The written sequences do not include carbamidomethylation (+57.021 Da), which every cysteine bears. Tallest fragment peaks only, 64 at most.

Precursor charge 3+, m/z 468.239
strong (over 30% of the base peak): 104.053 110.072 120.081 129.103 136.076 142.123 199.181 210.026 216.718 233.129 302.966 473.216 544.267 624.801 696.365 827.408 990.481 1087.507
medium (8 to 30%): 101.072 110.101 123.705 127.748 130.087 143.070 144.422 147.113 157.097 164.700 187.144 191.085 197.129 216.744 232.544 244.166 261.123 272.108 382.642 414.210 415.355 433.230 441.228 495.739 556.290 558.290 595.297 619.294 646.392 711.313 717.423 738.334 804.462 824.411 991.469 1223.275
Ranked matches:
1. ITTPYMTKYER [90%]
Modified residues: none | Chemical formula: C63H99N15O19S | Monoisotopic mass: 1401.6962 Da | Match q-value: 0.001 | From protein: DNA-directed RNA polymerases I, II, and III subunit RPABC2 (POLR2F, P61218) | Species: Homo sapiens | Measured neutral mass: 1401.695 Da | Stretches of unproven order: I1-T3, T7-R11
Fragment ions:
Imm-M: 104.053
Imm-Y: 136.076
a2: 187.144
b2-H2O: 197.129
y6(2+): 414.210
y7(2+): 495.739
y8(2+): 544.267
b5-H2O: 558.290
y5: 696.365
y6: 827.408
y7: 990.481
y8: 1087.507

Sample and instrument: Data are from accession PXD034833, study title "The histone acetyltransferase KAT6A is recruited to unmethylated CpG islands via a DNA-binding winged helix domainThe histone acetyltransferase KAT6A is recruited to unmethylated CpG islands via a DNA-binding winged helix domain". Taxonomy: Homo sapiens. Whole cell NP-40 extracts; FLAG M2 agarose immunoprecipitation; on-bead trypsin digestion after reduction/alkylation; nanoLC C18 25 cm, 50-min gradient; Q Exactive HF data-dependent top10 acquisition, label free. Sample details: strain: HEK293; material: cells; extract: FLAG immunoprecipitation. Peptides were generated by digestion with trypsin. Mass spectrometer Q Exactive HF, fragmentation HCD.